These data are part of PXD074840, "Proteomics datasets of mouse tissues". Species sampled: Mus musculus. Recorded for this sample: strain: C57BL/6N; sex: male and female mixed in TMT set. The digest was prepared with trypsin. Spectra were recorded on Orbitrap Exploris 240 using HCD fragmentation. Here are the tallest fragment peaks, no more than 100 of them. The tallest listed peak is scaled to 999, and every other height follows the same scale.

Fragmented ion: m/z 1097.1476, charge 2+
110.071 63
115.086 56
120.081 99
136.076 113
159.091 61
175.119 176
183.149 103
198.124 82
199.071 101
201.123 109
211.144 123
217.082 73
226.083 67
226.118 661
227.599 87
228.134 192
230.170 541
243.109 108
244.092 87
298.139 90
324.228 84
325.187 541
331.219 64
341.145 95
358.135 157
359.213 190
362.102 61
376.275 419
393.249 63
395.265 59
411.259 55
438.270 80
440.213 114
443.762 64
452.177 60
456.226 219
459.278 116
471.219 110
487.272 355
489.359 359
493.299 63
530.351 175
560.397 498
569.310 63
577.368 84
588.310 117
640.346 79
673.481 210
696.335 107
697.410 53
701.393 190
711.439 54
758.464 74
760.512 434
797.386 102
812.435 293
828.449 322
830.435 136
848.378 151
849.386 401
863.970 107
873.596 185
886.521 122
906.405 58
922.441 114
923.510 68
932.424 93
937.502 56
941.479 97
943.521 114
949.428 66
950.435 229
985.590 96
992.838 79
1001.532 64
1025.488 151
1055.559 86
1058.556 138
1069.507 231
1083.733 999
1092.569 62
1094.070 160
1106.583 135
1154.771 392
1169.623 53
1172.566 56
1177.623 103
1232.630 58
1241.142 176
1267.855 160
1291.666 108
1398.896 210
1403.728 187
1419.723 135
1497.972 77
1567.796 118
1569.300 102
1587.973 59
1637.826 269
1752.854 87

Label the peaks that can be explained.
376.275 is y1 +K(+229.16), 489.359 is y2 +L, 560.397 is y3 +A, 673.481 is y4 +I, 760.512 is y5 +S, 873.596 is y6 +I, 1083.733 is y8 +PL, 1154.771 is y9 +A, 1267.855 is y10 +L, 1398.896 is y11 +M, 1497.972 is y12 +V, 228.134 is b2 +IN, 471.219 is b4 +QD, 696.335 is b6 +PQ, 324.228 is internal PLI, 325.187 is internal PQV, 341.145 is internal QDP, 358.135 is internal NQD, 395.265 is internal LAPL, 411.259 is internal PLIS, 440.213 is internal DPQV, 456.226 is internal PQVM, 569.310 is internal PQVML, 640.346 is internal PQVMLA, 230.170 is cleaved tag

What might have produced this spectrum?
* INQDPQVMLAPLISIALK(+229.16) (99%)

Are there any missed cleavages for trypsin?
There are none.

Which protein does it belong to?
Phosphoglucomutase-1 (Pgm1, Q9D0F9), residues 528 to 545.

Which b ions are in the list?
b2, b4 and b6.

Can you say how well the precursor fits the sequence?
The calculated m/z equals 1097.1476; accordingly, the error equals 0.0 ppm.